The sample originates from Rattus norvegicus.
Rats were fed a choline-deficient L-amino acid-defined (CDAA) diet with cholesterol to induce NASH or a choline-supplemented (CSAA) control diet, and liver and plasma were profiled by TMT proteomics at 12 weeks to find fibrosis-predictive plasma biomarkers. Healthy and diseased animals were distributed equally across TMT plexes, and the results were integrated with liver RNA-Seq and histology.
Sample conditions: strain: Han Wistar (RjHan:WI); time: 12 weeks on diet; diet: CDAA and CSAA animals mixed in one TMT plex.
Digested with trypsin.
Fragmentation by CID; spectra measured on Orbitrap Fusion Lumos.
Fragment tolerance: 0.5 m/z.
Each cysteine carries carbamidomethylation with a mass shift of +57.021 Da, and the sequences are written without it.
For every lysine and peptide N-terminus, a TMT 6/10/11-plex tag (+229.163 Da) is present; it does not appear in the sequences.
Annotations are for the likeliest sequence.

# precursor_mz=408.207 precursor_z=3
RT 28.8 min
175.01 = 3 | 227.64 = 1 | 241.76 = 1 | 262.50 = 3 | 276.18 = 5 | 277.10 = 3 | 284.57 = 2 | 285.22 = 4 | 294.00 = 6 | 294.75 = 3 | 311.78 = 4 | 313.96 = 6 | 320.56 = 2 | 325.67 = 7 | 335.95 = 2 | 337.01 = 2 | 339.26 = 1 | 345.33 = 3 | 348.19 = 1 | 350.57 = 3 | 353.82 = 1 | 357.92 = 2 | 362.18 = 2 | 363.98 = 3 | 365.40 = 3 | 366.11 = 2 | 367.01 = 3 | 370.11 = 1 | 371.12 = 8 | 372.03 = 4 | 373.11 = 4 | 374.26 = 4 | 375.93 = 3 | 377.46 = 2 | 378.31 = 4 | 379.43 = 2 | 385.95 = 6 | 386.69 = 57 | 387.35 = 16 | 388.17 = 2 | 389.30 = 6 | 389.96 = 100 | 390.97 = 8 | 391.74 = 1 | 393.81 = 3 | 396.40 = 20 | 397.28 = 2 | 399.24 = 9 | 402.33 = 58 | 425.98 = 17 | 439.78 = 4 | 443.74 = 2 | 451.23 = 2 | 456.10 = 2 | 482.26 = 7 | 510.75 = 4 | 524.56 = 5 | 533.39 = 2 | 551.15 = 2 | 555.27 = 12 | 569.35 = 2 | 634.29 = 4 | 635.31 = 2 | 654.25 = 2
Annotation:
  175.01 y1 +R
  425.98 y3 +NH
  555.27 y4 +E
  654.25 y5 +V
  482.26 b2 +DH
  399.24 b5^2 +SVE
  389.96 b5-18^2
  402.33 prec-18^3
Candidate peptides:
1) DHSVENHR | very high, 99%
Molecular formula: C47[13C]4H80N17[15N]O17
Monoisotopic mass: 1221.6053 Da
Intensity explained: 45%
Bonds covered: 5 of 7
Protein match: Cytochrome P450 2B3 (Cyp2b3, P13107)
Protein positions: 246-253
Measured neutral mass: 1221.599 Da
Cleavage: one end was not made by the enzyme